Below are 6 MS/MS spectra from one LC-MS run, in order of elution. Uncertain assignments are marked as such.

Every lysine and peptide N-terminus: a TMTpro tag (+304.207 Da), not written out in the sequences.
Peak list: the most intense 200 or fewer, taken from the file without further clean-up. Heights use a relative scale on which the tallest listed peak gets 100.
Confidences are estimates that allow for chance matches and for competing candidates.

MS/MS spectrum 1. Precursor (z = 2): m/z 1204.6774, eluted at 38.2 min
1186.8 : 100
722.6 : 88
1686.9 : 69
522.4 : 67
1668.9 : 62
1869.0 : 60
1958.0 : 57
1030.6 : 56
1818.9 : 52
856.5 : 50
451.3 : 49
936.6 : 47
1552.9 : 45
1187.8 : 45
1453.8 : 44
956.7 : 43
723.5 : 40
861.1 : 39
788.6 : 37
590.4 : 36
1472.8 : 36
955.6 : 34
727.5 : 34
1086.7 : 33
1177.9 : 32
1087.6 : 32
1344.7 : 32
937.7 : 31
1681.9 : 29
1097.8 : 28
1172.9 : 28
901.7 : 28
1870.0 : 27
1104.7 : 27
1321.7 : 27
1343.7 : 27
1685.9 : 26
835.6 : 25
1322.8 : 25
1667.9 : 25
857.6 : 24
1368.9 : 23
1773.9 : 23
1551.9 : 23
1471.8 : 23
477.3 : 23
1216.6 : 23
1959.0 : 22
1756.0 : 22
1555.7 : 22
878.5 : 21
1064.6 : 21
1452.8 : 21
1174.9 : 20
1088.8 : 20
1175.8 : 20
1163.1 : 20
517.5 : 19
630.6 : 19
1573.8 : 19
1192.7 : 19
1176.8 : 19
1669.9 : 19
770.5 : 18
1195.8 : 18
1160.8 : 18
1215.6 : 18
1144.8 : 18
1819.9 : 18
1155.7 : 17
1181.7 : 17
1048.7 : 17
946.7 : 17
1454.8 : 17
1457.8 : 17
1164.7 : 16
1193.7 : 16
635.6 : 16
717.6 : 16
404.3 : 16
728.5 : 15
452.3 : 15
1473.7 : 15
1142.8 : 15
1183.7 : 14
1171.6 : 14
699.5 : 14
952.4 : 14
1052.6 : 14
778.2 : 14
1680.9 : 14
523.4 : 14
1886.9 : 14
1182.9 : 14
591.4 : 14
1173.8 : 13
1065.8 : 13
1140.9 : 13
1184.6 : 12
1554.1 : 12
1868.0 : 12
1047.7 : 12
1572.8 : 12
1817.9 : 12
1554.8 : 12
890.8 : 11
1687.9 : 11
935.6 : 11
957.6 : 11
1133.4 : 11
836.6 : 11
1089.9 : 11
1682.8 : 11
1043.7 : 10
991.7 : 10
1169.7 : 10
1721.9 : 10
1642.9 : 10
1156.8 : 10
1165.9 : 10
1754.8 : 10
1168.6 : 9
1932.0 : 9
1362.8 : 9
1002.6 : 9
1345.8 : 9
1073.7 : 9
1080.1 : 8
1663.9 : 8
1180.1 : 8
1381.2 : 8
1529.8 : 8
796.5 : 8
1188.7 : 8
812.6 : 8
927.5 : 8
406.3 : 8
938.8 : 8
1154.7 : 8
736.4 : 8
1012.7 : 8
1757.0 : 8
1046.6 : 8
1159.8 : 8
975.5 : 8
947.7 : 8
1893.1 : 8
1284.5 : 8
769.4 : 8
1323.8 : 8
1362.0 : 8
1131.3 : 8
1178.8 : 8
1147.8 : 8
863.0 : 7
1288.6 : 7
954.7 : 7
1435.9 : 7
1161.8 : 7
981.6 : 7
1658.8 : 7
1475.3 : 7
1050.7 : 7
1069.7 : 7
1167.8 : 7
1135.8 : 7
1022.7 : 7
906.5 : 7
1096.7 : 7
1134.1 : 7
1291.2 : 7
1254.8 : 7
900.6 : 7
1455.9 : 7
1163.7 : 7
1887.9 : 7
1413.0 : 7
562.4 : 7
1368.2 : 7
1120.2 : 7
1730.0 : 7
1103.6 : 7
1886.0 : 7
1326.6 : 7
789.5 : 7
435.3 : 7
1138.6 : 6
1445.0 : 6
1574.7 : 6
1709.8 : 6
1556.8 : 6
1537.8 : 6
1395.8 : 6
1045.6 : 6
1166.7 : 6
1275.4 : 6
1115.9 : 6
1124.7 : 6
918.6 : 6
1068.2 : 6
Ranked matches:
  TAIHEVMEQQTISIAK selected as M+1 45%
  TAIHEVMEQQ[Deamidated]TISIAK 40%
  TAIHEVMEQ[Deamidated]QTISIAK 15%
The 1 Da shift has two readings: isotope or deamidation.
Peak annotations under the best match:
722.6 y4
522.4 y2
1668.9 b12-NH3
1869.0 b14-NH3
856.5 b5
451.3 y1
936.6 y6
723.5 y4 isotope
590.4 b3
955.6 b6
727.5 b4
1086.7 b7
937.7 y6 isotope
1870.0 b14-NH3 isotope
1321.7 y9
1343.7 b9
1685.9 b12
835.6 y5
1322.8 y9 isotope
1667.9 b12-H2O
857.6 b5 isotope
1551.9 y11
1471.8 b10
477.3 b2
1756.0 b13-NH3
1064.6 y7
1452.8 y10
1192.7 y8
1669.9 b12-NH3 isotope
1215.6 b8
1193.7 y8 isotope
635.6 y3
728.5 b4 isotope
452.3 y1 isotope
699.5 a4
1680.9 y12
523.4 y2 isotope
591.4 b3 isotope
1065.8 y7 isotope
1868.0 b14-H2O
1047.7 y7-NH3
1572.8 b11
1817.9 y13
1554.8 b11-H2O
836.6 y5 isotope
1663.9 y12-NH3
406.3 b1
1757.0 b13-NH3 isotope
1435.9 y10-NH3
562.4 a3
1886.0 b14
1326.6 b9-NH3
918.6 y6-H2O

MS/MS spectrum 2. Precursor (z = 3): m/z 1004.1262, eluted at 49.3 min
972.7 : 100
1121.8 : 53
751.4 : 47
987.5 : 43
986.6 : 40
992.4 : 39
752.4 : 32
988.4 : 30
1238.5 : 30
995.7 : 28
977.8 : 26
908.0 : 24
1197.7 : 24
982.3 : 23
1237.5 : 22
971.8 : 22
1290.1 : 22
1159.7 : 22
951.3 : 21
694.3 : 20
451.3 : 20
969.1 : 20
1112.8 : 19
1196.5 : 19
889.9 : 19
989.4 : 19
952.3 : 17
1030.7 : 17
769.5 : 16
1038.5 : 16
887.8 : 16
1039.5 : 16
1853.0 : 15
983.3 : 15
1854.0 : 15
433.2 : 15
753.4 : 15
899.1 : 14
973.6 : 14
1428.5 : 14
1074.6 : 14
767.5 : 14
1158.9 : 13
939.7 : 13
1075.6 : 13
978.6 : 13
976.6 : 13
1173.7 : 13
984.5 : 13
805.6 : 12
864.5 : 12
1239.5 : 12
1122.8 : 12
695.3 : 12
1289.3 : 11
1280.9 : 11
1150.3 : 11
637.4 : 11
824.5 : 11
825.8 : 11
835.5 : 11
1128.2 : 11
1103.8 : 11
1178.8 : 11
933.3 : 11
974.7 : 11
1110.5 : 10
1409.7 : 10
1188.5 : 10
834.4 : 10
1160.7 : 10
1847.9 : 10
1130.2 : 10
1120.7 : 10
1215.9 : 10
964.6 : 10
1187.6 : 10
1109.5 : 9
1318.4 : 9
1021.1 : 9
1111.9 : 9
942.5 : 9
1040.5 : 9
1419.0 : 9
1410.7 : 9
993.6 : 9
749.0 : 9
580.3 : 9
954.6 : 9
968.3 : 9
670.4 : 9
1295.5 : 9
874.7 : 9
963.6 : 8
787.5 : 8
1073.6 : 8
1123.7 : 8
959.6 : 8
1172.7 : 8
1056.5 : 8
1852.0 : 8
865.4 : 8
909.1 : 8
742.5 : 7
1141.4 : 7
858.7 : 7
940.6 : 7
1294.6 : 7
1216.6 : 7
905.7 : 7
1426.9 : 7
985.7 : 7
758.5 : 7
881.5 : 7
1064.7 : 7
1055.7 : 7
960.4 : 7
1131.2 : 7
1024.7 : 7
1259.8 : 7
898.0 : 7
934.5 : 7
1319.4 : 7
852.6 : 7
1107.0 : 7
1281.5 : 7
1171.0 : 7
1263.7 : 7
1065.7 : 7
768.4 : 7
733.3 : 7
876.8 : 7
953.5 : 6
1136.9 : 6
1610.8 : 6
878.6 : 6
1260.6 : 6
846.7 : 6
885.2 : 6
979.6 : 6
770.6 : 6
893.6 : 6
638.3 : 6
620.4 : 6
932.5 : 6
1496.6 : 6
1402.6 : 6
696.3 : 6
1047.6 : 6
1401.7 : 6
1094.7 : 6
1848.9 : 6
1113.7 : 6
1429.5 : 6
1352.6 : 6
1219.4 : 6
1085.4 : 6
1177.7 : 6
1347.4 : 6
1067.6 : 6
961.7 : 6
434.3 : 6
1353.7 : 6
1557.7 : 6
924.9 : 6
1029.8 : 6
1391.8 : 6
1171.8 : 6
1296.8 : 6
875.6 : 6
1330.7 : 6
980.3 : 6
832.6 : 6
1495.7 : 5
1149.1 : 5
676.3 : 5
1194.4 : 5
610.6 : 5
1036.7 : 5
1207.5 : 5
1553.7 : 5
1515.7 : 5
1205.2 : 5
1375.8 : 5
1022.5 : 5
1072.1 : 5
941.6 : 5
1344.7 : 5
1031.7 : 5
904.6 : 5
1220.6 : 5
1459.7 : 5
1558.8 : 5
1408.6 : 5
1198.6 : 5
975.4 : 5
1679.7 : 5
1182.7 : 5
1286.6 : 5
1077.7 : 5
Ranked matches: not identified

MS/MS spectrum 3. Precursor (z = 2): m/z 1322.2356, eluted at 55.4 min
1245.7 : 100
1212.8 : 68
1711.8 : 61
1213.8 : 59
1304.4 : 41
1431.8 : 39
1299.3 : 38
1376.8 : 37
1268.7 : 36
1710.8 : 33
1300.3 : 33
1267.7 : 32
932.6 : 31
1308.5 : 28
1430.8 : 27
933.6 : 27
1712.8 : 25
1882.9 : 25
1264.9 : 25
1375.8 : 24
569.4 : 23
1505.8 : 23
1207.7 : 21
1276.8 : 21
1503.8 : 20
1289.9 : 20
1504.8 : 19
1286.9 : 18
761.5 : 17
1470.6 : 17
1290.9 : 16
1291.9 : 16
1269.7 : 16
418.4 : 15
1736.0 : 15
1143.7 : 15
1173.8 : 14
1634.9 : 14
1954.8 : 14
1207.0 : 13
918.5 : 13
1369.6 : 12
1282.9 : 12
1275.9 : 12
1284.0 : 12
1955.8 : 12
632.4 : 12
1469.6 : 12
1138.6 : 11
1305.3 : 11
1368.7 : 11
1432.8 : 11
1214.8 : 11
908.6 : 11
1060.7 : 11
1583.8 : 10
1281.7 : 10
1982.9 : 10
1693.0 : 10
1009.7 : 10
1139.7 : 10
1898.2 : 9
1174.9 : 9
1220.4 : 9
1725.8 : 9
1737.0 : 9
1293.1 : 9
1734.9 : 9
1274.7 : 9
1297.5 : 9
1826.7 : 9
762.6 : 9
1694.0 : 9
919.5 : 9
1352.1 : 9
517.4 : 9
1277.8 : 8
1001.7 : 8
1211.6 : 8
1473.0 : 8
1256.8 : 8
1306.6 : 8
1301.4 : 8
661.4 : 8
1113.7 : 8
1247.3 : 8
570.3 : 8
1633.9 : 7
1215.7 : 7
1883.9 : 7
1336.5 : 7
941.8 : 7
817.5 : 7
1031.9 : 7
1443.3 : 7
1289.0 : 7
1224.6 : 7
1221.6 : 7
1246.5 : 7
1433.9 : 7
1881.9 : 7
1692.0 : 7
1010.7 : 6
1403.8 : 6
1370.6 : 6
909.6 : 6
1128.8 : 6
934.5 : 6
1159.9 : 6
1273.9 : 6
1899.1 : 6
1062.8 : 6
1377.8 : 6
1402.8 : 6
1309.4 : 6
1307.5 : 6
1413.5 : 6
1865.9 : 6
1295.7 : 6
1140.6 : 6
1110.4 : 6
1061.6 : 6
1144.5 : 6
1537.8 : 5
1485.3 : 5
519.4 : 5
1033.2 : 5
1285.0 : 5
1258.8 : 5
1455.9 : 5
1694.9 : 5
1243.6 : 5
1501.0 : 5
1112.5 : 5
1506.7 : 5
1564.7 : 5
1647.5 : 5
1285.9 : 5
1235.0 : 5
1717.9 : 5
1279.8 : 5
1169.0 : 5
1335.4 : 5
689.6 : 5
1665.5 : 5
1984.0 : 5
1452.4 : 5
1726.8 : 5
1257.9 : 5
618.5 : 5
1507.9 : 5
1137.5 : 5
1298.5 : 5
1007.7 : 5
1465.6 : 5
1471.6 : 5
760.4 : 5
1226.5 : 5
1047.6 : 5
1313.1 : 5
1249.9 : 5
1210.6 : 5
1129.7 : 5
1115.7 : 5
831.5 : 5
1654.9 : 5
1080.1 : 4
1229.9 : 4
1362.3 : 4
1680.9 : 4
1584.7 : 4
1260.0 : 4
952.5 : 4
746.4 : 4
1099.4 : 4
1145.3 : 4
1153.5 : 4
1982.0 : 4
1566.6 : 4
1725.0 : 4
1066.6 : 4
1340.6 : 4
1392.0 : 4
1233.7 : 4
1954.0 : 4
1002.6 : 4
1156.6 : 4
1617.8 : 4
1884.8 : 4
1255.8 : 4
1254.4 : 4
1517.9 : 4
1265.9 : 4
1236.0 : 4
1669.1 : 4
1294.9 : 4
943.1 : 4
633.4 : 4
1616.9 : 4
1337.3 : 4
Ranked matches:
  LTIEFTEEYPNKPPTVR selected as M+1 60%
  LTIEFTEEYPN[Deamidated]KPPTVR 40%
The 1 Da shift has two readings: isotope or deamidation.
Peak annotations under the best match:
1212.8 y8
1213.8 y8 isotope
1267.7 b8
932.6 y13-H2O^2
1430.8 b9
1375.8 y9
569.4 y5
1505.8 y10 isotope
1504.8 y10
761.5 b4
418.4 b1
632.4 b3
1138.6 b7
908.6 b5
1009.7 b6
1139.7 b7 isotope
1734.9 y12
762.6 b4 isotope
1001.7 y6
570.3 y5 isotope
1633.9 y11
1881.9 y13
1010.7 b6 isotope
909.6 b5 isotope
1402.8 a9
519.4 b2
1717.9 y12-NH3
1115.7 y7
1002.6 y6 isotope
633.4 b3 isotope

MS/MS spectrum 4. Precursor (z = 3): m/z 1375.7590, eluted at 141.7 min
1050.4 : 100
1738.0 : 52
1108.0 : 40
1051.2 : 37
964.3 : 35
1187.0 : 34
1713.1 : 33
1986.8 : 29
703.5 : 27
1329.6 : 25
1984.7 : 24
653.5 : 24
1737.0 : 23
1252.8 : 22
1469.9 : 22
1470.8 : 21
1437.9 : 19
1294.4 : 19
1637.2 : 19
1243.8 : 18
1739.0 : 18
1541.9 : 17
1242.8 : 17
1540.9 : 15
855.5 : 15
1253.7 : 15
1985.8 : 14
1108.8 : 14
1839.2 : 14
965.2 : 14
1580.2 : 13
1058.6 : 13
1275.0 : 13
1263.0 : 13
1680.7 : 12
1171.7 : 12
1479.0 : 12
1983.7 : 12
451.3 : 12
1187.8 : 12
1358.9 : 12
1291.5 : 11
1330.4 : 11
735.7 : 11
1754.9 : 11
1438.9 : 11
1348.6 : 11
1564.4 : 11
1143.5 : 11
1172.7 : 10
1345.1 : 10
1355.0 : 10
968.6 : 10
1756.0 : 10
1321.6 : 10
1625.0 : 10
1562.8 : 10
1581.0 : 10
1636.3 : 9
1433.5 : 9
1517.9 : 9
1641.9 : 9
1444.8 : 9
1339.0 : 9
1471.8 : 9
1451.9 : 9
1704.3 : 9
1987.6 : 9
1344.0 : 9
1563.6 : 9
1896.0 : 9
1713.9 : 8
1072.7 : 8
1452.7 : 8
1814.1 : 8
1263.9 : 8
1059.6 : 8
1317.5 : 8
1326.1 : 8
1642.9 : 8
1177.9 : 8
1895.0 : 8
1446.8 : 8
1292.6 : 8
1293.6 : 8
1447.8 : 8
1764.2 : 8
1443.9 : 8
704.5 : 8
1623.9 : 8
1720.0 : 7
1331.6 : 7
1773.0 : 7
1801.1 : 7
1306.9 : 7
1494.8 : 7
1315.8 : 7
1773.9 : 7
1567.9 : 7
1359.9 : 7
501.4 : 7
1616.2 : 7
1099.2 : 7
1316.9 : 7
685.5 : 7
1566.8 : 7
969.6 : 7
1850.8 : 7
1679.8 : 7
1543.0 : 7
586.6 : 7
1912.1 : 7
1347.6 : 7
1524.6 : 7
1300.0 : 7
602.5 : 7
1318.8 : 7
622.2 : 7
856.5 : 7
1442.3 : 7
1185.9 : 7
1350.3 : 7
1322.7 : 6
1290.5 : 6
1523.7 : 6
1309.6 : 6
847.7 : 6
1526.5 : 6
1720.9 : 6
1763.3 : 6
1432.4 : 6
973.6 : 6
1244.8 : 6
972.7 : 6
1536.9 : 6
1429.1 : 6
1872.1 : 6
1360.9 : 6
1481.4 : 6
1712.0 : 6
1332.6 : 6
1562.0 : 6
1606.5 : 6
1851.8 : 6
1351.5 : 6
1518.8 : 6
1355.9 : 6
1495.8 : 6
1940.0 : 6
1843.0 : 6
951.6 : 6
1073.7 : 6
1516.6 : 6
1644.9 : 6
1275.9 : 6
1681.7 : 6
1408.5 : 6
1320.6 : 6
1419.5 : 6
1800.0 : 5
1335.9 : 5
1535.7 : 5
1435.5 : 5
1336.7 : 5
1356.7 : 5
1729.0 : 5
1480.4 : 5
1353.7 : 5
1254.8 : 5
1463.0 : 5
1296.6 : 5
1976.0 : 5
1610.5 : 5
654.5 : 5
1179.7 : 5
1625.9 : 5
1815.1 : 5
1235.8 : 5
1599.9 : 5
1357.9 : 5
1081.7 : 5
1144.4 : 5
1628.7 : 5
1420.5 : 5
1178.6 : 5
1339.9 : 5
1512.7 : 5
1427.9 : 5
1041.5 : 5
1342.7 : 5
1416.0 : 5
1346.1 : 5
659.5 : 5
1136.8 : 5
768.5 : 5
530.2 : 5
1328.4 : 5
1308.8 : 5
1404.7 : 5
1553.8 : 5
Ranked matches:
  PVTTPEEIAQVATISANGDKEIGNIISDAMK 99%
Peak annotations:
1050.4 y14^2
1738.0 b14-NH3
964.3 y12^2
703.5 b4
653.5 y3
1737.0 b28^2 or b14-H2O
1252.8 y9
1469.9 b11
1470.8 b11 isotope
1739.0 b14-NH3 isotope
1541.9 b12 isotope
1242.8 b9 or y18^2
1540.9 b12
855.5 y5
1253.7 y9 isotope
1058.6 b7
1171.7 b8
451.3 y1
1754.9 b14
1172.7 b8 isotope
968.6 y6
1756.0 b14 isotope
1625.0 b13-NH3
1636.3 b26^2
1641.9 b13
1451.9 b11-H2O
1059.6 b7 isotope
1642.9 b13 isotope
704.5 b4 isotope
501.4 b2
685.5 b4-H2O
969.6 y6 isotope
602.5 b3
856.5 y5 isotope
1442.3 y22^2
1712.0 y27^2
951.6 y6-NH3
654.5 y3 isotope
1625.9 b13-NH3 isotope
1081.7 y7
768.5 y4

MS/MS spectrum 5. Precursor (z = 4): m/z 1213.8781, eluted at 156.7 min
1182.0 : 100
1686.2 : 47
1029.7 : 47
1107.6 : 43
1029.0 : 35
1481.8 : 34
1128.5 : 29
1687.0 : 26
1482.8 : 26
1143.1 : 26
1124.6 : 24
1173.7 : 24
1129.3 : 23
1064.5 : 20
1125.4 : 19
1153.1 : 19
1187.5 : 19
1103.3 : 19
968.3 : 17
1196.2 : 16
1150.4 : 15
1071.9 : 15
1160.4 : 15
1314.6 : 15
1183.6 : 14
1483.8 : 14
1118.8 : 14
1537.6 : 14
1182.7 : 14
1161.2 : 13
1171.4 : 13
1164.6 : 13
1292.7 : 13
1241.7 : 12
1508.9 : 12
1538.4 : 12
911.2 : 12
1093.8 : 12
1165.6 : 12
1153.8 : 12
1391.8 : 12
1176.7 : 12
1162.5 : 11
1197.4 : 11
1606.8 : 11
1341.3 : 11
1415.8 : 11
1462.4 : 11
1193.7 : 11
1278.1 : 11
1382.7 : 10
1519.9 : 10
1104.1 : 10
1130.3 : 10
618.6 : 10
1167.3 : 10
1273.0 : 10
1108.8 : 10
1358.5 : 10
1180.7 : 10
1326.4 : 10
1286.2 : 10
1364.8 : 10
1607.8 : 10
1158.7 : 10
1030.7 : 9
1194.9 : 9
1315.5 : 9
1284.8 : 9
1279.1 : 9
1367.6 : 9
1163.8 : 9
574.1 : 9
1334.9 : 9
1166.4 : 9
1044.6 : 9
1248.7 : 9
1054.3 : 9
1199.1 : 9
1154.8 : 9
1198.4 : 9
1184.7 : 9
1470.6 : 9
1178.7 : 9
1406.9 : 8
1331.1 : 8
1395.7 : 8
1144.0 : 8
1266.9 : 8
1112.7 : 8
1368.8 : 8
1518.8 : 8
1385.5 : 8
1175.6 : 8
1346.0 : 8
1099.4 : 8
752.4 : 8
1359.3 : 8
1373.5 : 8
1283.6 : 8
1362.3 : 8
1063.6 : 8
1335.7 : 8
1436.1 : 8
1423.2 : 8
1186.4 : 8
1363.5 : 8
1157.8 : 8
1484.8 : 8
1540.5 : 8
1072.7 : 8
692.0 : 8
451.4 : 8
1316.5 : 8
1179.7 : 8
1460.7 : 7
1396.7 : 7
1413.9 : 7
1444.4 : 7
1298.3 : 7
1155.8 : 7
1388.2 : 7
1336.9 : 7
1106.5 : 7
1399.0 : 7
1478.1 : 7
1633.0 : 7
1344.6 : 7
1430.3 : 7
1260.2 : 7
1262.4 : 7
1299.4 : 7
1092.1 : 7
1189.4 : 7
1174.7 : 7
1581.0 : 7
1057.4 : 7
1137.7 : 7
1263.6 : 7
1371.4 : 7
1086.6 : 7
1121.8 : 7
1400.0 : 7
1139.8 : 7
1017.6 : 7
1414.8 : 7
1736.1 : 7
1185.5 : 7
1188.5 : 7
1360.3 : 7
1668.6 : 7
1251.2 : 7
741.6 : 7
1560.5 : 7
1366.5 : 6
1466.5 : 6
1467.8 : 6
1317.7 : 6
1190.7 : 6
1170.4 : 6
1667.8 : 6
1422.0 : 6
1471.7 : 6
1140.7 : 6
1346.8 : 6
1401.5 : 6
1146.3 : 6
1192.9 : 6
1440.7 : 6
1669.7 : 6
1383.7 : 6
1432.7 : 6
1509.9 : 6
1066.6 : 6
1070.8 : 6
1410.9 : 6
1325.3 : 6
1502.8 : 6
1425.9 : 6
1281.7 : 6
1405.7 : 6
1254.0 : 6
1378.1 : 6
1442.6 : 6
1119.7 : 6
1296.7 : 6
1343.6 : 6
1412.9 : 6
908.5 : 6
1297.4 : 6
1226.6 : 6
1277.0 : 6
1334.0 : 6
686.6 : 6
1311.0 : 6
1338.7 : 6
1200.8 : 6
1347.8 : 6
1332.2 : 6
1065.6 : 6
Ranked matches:
  IGYNPDTVAFVPISGWNGDNMLEPSANMPWFKGWK selected as M+1 50%
  IGYNPDTVAFVPISGWN[Deamidated]GDNMLEPSANMPWFKGWK 20%
  IGYNPDTVAFVPISGWNGDNMLEPSAN[Deamidated]MPWFKGWK 10%
  IGYNPDTVAFVPISGWNGDN[Deamidated]MLEPSANMPWFKGWK 5%
The 1 Da shift has two readings: isotope or deamidation.
Peak annotations under the best match:
1686.2 y24^2
1029.0 y12^2
1481.8 b11
1482.8 b11 isotope
1537.6 y21^2
1164.6 b8
1508.9 y20^2
1165.6 b8 isotope
1415.8 y19^2
1382.7 b10
1364.8 b10-H2O
752.4 b4
451.4 y1
1383.7 b10 isotope

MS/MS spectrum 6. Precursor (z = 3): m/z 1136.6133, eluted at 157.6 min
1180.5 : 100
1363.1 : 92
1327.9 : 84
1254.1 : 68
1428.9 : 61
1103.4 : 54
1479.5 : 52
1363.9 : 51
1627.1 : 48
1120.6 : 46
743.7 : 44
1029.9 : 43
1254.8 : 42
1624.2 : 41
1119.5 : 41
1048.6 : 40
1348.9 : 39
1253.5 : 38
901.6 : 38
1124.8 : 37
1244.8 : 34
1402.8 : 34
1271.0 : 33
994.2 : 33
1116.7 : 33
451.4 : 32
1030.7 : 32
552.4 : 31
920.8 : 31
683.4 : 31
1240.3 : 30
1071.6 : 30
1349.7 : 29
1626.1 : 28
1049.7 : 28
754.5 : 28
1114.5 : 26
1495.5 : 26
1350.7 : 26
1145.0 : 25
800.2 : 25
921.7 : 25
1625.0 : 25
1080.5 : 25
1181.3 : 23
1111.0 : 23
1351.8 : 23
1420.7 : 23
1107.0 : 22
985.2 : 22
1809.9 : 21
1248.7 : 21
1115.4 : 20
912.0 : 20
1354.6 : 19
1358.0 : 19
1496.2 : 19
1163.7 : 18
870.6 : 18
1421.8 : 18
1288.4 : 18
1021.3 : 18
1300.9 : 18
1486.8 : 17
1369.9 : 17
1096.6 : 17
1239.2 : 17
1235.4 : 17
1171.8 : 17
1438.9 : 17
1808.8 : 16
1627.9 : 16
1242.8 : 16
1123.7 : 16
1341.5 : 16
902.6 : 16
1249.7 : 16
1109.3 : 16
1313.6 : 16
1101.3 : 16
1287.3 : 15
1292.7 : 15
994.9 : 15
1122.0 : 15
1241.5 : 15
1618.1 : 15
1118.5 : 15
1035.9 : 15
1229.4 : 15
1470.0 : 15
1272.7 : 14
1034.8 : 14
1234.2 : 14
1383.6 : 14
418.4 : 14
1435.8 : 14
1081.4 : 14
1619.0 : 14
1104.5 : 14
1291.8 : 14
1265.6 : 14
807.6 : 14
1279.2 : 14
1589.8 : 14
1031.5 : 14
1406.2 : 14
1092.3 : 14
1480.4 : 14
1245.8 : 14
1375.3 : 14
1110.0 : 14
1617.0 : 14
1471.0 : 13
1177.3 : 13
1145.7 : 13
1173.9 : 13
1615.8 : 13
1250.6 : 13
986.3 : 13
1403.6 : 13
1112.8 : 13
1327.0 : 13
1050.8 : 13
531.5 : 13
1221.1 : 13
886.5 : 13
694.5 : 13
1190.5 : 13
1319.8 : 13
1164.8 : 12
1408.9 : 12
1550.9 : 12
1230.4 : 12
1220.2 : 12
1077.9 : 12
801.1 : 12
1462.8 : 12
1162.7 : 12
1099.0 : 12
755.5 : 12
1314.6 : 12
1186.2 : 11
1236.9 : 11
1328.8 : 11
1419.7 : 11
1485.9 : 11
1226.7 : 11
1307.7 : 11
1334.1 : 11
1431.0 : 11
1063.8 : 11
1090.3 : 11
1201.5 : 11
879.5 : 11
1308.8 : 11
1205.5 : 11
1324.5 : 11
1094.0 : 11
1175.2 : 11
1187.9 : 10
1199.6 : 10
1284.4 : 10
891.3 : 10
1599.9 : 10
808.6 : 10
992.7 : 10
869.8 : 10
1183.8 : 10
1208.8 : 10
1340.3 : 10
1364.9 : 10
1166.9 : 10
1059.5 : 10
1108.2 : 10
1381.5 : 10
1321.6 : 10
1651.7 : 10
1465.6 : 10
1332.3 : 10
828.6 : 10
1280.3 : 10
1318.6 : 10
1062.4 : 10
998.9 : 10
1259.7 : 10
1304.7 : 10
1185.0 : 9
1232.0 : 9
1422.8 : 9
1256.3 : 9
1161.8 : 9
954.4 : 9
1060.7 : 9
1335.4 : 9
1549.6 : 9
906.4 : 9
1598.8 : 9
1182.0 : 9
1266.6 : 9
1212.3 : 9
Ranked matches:
  ILYLIN[Deamidated]QGEHLGTTEATEAFFAMTK 25%
  ILYLINQ[Deamidated]GEHLGTTEATEAFFAMTK 20%
These differ only in where the modification sits.
Peak annotations under the best match:
1180.5 b19^2
1363.1 b22^2
1327.9 b21^2
1254.1 b20^2
1428.9 b23^2
1479.5 b24^2
1029.9 y16^2 or b16^2
1119.5 y7
1048.6 y6
901.6 y5
1244.8 y20^2
451.4 y1
552.4 y2
920.8 b5
683.4 y3
1049.7 y6 isotope
754.5 y4
1420.7 y10
1809.9 y14 isotope
1248.7 y8
1358.0 y22^2
1163.7 b7
1421.8 y10 isotope
1486.8 b10
1808.8 y14
1249.7 y8 isotope
418.4 b1
807.6 b4
531.5 b2
694.5 b3
1164.8 b7 isotope
755.5 y4 isotope
879.5 b13^2
1599.9 b11

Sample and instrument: The sample analysed here came from Homo sapiens. HEK293T cells were subjected to Torin1 treatment or withdrawal of single amino acids, and newly synthesized proteins were labelled with azidohomoalanine, enriched on streptavidin and quantified by TMTpro 16plex. The digestion used trypsin. Spectra were recorded on Orbitrap Fusion Lumos using CID fragmentation. Expect fragment mass errors of up to 0.5 m/z.